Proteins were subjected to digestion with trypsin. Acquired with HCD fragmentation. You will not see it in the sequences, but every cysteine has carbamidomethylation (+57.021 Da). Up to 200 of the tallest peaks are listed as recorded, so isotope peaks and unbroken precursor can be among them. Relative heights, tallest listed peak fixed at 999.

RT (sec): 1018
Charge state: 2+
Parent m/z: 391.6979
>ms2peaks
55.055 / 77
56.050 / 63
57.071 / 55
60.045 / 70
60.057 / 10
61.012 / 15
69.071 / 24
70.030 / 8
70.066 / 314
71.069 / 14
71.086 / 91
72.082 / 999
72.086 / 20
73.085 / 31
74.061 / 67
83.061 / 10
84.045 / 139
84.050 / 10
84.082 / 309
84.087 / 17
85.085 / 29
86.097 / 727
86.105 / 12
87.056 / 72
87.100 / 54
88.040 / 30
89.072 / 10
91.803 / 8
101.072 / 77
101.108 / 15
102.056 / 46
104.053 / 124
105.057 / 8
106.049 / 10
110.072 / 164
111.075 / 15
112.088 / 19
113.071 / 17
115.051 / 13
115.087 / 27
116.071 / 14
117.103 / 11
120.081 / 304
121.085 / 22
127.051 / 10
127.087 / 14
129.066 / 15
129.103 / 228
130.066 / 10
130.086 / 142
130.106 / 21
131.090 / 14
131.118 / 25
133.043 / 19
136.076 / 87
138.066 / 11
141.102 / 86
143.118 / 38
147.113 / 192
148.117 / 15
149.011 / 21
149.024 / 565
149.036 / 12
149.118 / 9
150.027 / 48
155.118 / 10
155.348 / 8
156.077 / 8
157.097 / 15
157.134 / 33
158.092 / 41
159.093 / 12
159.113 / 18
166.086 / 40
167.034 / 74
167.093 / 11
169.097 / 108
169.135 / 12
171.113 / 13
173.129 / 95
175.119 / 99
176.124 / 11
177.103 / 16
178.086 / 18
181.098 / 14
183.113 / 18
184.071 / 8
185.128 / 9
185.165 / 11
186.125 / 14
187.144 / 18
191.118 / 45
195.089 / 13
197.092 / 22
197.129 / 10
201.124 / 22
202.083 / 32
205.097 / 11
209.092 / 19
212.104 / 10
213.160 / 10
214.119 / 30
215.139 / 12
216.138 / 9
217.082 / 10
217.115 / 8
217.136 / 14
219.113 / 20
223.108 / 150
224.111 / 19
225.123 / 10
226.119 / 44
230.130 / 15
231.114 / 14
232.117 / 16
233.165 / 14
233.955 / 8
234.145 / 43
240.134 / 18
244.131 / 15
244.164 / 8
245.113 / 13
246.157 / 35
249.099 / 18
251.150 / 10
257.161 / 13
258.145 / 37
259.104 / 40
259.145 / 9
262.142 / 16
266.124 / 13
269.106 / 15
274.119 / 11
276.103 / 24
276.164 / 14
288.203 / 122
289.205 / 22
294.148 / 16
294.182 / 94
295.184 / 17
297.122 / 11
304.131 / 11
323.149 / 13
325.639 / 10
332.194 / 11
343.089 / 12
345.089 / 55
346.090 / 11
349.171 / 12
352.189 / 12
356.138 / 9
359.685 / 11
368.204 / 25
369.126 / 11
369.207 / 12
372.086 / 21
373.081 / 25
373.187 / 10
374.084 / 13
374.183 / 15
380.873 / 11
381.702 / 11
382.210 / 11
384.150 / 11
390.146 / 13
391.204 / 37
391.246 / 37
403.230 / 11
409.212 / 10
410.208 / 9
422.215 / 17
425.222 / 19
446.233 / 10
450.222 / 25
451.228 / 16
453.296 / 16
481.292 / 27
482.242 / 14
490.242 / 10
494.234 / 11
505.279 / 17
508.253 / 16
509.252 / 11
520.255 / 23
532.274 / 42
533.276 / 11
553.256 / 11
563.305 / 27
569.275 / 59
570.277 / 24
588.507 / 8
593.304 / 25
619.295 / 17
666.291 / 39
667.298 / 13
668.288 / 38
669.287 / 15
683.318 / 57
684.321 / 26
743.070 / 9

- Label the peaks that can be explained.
  y1 147.113
y2 294.182
y3 425.222
y4 482.242
y5 569.275
y6 683.318
b2 214.119
y1-H2O 129.103
y1-NH3 130.086
y6-NH3 666.291
b2-NH3 197.092
a2 186.125
int. NSG 259.104
int. SGM 276.103
int. NSGM 390.146
imm. S 60.045
imm. V 72.082
imm. K-NH3 84.082
imm. N 87.056
imm. K 101.108
imm. M 104.053
imm. F 120.081
imm. V+i 73.085
imm. K-NH3+i 85.085
imm. M+i 105.057
imm. F+i 121.085
y1-H2O+i 130.106
y1-NH3+i 131.090
y1+i 148.117
y2+i 295.184
y5+i 570.277
y6-NH3+i 667.298
y6+i 684.321

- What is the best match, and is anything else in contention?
  VNSGMFK
Posterior probability: 99%

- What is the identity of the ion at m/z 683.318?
  The signal at m/z 683.318 corresponds to y6, namely the last 6 residues (NSGMFK), charge 1+.

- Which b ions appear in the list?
  b2.

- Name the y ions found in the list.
  y1, y2, y3, y4, y5 and y6.

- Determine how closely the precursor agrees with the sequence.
  We calculate m/z 391.6969, so the error is +2.5 ppm.